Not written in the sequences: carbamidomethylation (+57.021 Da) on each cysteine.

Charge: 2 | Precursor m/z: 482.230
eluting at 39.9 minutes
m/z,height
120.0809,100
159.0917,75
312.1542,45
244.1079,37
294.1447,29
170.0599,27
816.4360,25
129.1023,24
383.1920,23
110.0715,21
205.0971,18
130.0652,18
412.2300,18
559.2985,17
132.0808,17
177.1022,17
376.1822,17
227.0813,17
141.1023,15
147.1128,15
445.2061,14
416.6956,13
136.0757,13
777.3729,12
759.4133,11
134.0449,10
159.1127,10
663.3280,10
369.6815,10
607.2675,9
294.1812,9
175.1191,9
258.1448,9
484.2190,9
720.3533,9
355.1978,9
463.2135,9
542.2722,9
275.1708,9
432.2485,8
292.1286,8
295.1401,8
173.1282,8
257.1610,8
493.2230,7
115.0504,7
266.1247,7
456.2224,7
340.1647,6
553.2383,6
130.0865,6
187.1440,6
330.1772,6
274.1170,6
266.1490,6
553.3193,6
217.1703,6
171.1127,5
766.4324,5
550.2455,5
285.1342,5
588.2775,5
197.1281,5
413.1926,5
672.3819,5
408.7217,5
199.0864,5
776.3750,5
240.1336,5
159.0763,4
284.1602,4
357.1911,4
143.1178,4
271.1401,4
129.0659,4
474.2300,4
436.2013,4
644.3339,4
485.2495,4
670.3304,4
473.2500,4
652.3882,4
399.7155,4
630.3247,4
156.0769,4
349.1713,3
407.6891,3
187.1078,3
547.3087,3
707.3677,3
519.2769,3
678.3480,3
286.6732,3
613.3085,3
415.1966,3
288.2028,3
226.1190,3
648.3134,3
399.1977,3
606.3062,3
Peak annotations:
ion	m/z
y1+ +D	134.0449
y2+ +K(gg)	376.1822
y3+ +S	463.2135
y4+ +S	550.2455
y5+ +G	607.2675
y6+ +L	720.3533
y7+ +G	777.3729
b2+ +WG	244.1079
b3+ +L	357.1911
b6+ +GSS	588.2775
y3-H2O+	445.2061
Imm-W	159.0917
Assignment: WGLGSSK(gg)D
Confidence: very strong, 99%
Mods: a diglycine remnant of ubiquitin on K7; Intensity explained: 19%; Bond coverage: 7 of 7; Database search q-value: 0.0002; Protein: Predicted haloacid-halidohydrolase and related hydrolases (A0A0F7SLB3); Species: Phaffia rhodozyma; Neutral mass: 962.445 Da; Order not fixed by the main ion series: none

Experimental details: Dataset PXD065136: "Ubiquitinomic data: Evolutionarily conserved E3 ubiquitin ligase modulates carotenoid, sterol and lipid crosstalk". Sample from Phaffia rhodozyma. The sample: strain: CBS 6938; genotype: wild type; material: cells; time: 12 h culture; extract: K-ε-GG ubiquitin remnant peptide enrichment. Enzyme used for proteolysis: trypsin. Instrument used: Q Exactive HF-X. Fragmentation used: HCD.